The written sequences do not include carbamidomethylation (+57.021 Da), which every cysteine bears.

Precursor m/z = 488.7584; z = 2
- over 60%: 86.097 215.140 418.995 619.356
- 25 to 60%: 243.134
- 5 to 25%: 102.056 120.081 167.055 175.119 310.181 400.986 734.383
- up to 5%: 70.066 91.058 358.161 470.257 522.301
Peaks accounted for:
175.119,y(1) +R
522.301,y(4) +SLF
619.356,y(5) +P
310.181,y(5) 2+
734.383,y(6) +D
243.134,b(2) +LE
358.161,b(3) +D
215.140,a(2)
70.066,P immonium
86.097,L/I immonium
102.056,E immonium
120.081,F immonium
ID: LEDPSLFR [0.80]; or EIDPALYR [0.15]
Observed mass: 975.502 Da

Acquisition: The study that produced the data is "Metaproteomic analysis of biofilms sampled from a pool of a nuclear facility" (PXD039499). Biofilms were scraped from the walls of a nuclear facility storage pool at four locations. Each sample was analysed once by metaproteomics to identify taxa and compare the functions of the two main genera. Experimental condition: organism: biofilm bacterial community (Sphingomonas, Caulobacter, Acidovorax); material: biofilm scraped from pool wall; setting: storage pool for radioactive materials in a nuclear facility. Enzymatic digestion was performed using trypsin. Which instrument? Q Exactive HF.